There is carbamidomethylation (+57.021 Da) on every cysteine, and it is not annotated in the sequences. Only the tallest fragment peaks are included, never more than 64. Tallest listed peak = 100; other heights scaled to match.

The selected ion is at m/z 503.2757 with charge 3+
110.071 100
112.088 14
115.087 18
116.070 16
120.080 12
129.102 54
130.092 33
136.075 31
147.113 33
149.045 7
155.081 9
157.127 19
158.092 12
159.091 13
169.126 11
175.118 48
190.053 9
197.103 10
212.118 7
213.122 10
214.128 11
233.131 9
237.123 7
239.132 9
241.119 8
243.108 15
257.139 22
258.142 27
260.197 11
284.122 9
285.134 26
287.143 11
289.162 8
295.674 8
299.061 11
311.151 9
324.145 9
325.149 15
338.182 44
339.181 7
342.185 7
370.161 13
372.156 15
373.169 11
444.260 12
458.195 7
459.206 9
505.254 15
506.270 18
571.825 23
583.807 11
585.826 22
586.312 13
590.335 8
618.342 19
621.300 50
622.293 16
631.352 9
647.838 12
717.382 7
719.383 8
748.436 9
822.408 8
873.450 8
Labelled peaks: 136.075 (immonium Y), 158.092 (y1-NH3), 175.118 (y1), 197.103 (b2-NH3), 214.128 (b2), 284.122 (int(PGE)), 311.151 (y5++), 338.182 (y2), 342.185 (b3), 444.260 (b7++), 505.254 (b4), 585.826 (b10++), 590.335 (a5), 618.342 (b5), 621.300 (y5), 647.838 (y10++), 717.382 (y11-NH3++), 873.450 (y7-NH3)
Assignment: GRQYLLRPGEYR (secure)
Elemental formula: C67H106N22O18
Theoretical neutral mass: 1506.8055 Da
Intensity explained: 31%
Bonds covered: 7 of 11
Stretches of unproven order: G1-R2, L6-R7, P8-E10

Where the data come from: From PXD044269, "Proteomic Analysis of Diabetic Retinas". Organism(s): Mus musculus. The study asks how diabetes changes the retinal proteome and O-glycoproteome in mice. Retinas from streptozotocin-induced diabetic and vehicle-treated control mice were taken 12 weeks after injection and analysed by global GeLC-MS/MS proteomics, with a separate O-glycan enriched workflow. Conditions of this sample: strain: C57BL/6J; material: retina; extract: global proteome (no glycan enrichment). Enzyme used for proteolysis: trypsin. Spectra from LTQ Orbitrap Velos.